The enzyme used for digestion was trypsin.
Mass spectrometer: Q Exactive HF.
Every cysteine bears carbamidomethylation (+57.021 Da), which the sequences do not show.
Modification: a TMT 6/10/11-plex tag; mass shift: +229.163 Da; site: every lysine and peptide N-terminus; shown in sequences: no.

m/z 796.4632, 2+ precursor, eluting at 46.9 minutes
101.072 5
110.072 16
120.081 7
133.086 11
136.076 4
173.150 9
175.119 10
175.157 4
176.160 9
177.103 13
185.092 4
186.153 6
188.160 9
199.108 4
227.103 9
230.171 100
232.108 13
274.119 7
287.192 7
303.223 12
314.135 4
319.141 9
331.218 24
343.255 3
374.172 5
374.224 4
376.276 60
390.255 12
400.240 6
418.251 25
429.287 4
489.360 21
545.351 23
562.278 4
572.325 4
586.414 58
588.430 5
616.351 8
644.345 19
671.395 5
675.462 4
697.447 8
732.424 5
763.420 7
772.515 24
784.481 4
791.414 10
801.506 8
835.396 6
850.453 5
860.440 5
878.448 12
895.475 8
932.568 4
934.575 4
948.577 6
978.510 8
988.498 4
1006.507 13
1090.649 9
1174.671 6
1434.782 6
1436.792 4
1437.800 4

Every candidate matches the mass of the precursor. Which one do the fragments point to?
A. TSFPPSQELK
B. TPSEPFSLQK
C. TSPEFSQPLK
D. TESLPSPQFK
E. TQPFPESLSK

Choose C, TSPEFSQPLK. Matching b and y ions: 5 for A, 4 for B, 12 for C, 3 for D and 2 for E.

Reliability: 99%
Marked peaks:
376.276	y1
489.360	y2
586.414	y3
801.506	y5
948.577	y6
1174.671	y8
331.218	b1
418.251	b2
644.345	b4
791.414	b5
878.448	b6
1006.507	b7
697.447	y4-NH3
784.481	y5-NH3
400.240	b2-H2O
860.440	b6-H2O
988.498	b7-H2O
303.223	a1
390.255	a2
616.351	a4
763.420	a5
850.453	a6
978.510	a7
185.092	internal-SP
199.108	internal-PE-CO
227.103	internal-PE
314.135	internal-SPE
374.172	internal-PEF
101.072	imm. Q
120.081	imm. F
230.171	whole tag